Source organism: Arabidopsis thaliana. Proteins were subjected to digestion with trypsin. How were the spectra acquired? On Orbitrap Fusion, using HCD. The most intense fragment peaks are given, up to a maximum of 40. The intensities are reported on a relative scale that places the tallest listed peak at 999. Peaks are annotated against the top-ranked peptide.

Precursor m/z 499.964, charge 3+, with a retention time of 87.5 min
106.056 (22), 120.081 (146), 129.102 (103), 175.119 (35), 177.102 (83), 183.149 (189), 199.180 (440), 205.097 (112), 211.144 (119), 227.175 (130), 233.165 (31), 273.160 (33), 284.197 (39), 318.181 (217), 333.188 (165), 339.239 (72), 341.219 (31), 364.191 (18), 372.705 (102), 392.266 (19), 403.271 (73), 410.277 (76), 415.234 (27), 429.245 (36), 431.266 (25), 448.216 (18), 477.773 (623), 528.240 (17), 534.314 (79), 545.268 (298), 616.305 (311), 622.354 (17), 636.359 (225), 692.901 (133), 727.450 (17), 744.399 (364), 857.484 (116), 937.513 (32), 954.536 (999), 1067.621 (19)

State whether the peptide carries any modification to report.
The answer is no.

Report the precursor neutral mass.
Computed: 1496.870 Da. Method: (m/z − 1.00728) × 3.

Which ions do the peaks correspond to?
[(954.536, "y(9)"), (477.773, "y(9)^2+"), (199.180, "a(2)"), (744.399, "y(7)"), (616.305, "y(6)"), (545.268, "y(5)"), (636.359, "y(12)^2+"), (318.181, "int(LGF)"), (183.149, "int(IP-CO)"), (333.188, "y(3)"), (120.081, "imm F"), (692.901, "y(13)^2+"), (227.175, "b(2)"), (211.144, "int(IP)"), (857.484, "y(8)"), (205.097, "int(GF)"), (372.705, "y(7)^2+"), (177.102, "int(GF-CO)"), (534.314, "y(10)^2+"), (410.277, "int(PIKA)"), (403.271, "a(4)"), (339.239, "int(PIK)"), (284.197, "b(3)"), (429.245, "y(8)^2+"), (175.119, "y(1)"), (937.513, "y(9)-NH3"), (415.234, "int(GFIP)"), (431.266, "b(4)"), (1067.621, "y(10)"), (448.216, "y(4)"), (364.191, "y(7)-NH3^2+"), (528.240, "y(5)-NH3"), (622.354, "int(PIKAPD)")]

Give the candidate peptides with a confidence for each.
- ILGFIPIKAPDSAR (confidence 99%)

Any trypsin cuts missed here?
Number missed: 1, directly after K8.

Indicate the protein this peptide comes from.
Probable plastid-lipid-associated protein 4, chloroplastic (PAP4, Q9LU85), residues 193 to 206; it is shared, with other genes numbering 3.